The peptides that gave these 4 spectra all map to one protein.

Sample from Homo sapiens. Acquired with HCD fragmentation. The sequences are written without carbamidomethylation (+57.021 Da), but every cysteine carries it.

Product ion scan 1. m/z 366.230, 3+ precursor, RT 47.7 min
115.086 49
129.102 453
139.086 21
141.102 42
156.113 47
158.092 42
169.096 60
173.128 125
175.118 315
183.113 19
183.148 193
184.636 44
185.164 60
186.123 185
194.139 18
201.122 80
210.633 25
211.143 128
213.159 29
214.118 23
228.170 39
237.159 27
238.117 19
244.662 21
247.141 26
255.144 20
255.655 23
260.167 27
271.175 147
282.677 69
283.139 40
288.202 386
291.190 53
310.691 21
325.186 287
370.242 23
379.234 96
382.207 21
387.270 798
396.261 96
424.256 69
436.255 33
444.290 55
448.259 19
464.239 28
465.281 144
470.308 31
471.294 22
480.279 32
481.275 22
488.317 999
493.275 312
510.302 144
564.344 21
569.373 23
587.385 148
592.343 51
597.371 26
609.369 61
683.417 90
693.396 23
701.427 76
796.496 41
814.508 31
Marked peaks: y1-NH3+ = 158.092 | b2-NH3+ = 169.096 | internal VT-CO = 173.128 | y1+ = 175.118 | internal VT-H2O = 183.113 | internal PL-CO = 183.148 | internal VI-CO = 185.164 | b2+ = 186.123 | y3++ = 194.139 | internal VT = 201.122 | internal PL = 211.143 | internal VI = 213.159 | internal NV = 214.118 | y4++ = 244.662 | b5-NH3++ = 247.141 | b5++ = 255.655 | y2-NH3+ = 271.175 | y2+ = 288.202 | internal PLN = 325.186 | y3-NH3+ = 370.242 | b4-NH3+ = 379.234 | y3+ = 387.270 | b4+ = 396.261 | internal PLNV = 424.256 | y4-H2O+ = 470.308 | y4-NH3+ = 471.294 | y4+ = 488.317 | b5-NH3+ = 493.275 | b5+ = 510.302 | y5-H2O+ = 569.373 | y5+ = 587.385 | b6-NH3+ = 592.343 | b6+ = 609.369 | y6-H2O+ = 683.417 | b7-NH3+ = 693.396 | y6+ = 701.427 | y7-H2O+ = 796.496 | y7+ = 814.508
Best candidate: GKPLNVTVIR
How sure: very high, 98%

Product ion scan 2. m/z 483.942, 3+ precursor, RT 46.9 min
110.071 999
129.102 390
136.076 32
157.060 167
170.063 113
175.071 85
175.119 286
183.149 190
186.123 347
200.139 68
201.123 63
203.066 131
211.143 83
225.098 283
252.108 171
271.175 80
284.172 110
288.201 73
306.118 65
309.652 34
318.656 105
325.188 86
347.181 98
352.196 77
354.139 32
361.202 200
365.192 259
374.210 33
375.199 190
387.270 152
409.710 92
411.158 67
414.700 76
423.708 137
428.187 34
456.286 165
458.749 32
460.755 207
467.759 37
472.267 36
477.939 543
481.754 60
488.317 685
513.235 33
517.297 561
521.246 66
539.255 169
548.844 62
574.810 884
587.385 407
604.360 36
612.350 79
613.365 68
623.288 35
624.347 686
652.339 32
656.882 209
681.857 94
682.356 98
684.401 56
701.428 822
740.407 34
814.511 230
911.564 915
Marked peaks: immonium H = 110.071 | y1+ = 175.119 | internal PL-CO = 183.149 | internal GK = 186.123 | internal VT = 201.123 | internal PL = 211.143 | b2+ = 225.098 | y2-NH3+ = 271.175 | y2+ = 288.201 | b6-H2O++ = 309.652 | b6++ = 318.656 | internal PLN = 325.188 | b3+ = 354.139 | b7++ = 375.199 | y3+ = 387.270 | b4+ = 411.158 | b8-NH3++ = 423.708 | y8++ = 456.286 | p-H2O+++ = 477.939 | b9++ = 481.754 | y4+ = 488.317 | b5-H2O+ = 521.246 | b5+ = 539.255 | y10++ = 548.844 | y5+ = 587.385 | y11-H2O++ = 604.360 | y11++ = 613.365 | y12++ = 656.882 | y6-NH3+ = 684.401 | y6+ = 701.428 | y7+ = 814.511 | y8+ = 911.564
Best candidate: HSEGKPLNVTVIR
How sure: very high, 99%

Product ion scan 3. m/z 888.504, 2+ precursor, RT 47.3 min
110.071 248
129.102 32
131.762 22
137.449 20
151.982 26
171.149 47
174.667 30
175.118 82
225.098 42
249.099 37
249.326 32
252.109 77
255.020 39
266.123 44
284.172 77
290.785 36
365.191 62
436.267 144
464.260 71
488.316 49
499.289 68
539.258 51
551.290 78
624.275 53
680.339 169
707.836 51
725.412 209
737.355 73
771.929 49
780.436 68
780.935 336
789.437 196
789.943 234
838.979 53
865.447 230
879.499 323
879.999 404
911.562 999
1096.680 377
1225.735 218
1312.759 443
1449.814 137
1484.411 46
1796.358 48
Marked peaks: immonium H = 110.071 | a2+ = 171.149 | y1+ = 175.118 | internal HS = 225.098 | internal QH = 266.123 | internal VQH = 365.191 | a4+ = 436.267 | b4+ = 464.260 | y4+ = 488.316 | b5+ = 551.290 | b6+ = 680.339 | y13++ = 725.412 | b7+ = 737.355 | y14-H2O++ = 780.436 | y14-NH3++ = 780.935 | y14++ = 789.437 | y14++ 13C = 789.943 | y15++ = 838.979 | b8+ = 865.447 | p-H2O++ = 879.499 | p-NH3++ = 879.999 | y8+ = 911.562 | y10+ = 1096.680 | y11+ = 1225.735 | y12+ = 1312.759 | y13+ = 1449.814
Best candidate: VVQHSEGKPLNVTVIR
How sure: very high, 99%

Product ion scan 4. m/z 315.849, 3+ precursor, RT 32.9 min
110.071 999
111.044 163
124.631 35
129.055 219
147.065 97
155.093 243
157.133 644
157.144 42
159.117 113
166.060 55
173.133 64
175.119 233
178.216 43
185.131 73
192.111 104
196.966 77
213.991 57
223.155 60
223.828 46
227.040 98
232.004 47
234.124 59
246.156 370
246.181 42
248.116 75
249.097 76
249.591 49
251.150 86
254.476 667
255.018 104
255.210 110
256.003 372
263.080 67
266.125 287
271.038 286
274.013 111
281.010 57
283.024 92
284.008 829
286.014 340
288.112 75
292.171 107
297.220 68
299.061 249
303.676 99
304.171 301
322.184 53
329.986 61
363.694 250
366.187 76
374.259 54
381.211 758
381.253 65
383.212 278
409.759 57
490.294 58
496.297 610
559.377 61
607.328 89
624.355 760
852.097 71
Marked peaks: immonium H = 110.071 | a2+ = 157.133 | y1+ = 175.119 | b2+ = 185.131 | y3++ = 192.111 | internal LH-CO = 223.155 | y2+ = 246.156 | internal LH = 251.150 | y6+++ = 254.476 | internal HQ = 266.125 | y7+++ = 292.171 | b3-H2O+ = 304.171 | b3+ = 322.184 | y3-NH3+ = 366.187 | y6++ = 381.211 | y3+ = 383.212 | y4+ = 496.297 | y5-NH3+ = 607.328 | y5+ = 624.355
Best candidate: ALHQLHAR
How sure: very high, 99%

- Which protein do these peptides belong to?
  26S proteasome non-ATPase regulatory subunit 9 (PSMD9, O00233).

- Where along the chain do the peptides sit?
  ALHQLHAR (96-103), VVQHSEGKPLNVTVIR (179-194), HSEGKPLNVTVIR (182-194), GKPLNVTVIR (185-194).

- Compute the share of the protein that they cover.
  24 of its 223 residues (11%).